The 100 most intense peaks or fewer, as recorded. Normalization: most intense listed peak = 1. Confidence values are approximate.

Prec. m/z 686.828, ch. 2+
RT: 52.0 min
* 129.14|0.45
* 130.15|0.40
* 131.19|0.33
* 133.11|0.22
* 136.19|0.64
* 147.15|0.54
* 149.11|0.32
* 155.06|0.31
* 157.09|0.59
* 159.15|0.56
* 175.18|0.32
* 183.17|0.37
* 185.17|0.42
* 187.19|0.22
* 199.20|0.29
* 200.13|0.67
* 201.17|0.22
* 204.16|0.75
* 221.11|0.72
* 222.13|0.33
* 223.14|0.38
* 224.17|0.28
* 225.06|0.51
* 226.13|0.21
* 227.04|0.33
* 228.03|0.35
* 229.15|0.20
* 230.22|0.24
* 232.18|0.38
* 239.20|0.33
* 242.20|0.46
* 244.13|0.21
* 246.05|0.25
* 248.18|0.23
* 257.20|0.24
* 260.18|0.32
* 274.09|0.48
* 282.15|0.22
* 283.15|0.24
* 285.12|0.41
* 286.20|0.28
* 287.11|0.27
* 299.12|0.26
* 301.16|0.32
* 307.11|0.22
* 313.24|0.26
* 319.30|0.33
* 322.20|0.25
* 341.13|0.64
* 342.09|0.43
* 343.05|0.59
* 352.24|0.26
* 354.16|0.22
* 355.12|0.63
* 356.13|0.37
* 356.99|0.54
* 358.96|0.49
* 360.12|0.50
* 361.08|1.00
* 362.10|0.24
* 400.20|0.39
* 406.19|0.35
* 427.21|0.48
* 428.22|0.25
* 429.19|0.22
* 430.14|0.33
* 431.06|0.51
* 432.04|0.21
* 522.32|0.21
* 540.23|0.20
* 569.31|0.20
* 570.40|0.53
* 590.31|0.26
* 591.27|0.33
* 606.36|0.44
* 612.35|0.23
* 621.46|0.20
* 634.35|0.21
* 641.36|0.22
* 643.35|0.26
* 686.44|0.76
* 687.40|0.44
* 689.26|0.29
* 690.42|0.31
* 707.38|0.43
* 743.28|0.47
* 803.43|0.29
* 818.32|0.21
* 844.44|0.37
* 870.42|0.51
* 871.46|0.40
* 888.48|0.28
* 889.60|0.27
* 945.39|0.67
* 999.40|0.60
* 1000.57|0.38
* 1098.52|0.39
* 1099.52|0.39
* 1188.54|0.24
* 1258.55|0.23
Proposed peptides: {"SPGWTTHSISDGK": "99%"}
PTMs: none
Molecular formula: C59H89N17O21
Calculated mass: 1371.6419 Da
Backbone bonds with an ion: 11 of 12
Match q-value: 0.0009
Organism: Homo sapiens
Measured neutral mass: 1371.641 Da
Marked peaks: 147.15 -> y1 | 204.16 -> y2 | 319.30 -> y3 | 406.19 -> y4 | 606.36 -> y6 | 743.28 -> y7 | 844.44 -> y8 | 945.39 -> y9 | 1188.54 -> y11 | 643.35 -> y12^2 | 185.17 -> b2 | 242.20 -> b3 | 129.14 -> y1-H2O | 187.19 -> y2-NH3 | 612.35 -> b6-H2O | 157.09 -> a2 | 159.15 -> imm(W)

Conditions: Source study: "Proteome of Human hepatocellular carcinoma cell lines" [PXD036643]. The sample under study is from Homo sapiens. The sample: run type: fraction series; strain: HCCLM3; material: cultured cells; health: hepatocellular carcinoma; medium: DMEM with 10% fetal bovine serum; extract: whole-cell lysate tryptic peptides, high-pH reversed-phase fractionated; fraction: 6. For digestion, trypsin was used. Instrument = Q Exactive HF; fragmentation = HCD. MS2 resolution: low (0.5 m/z tolerance).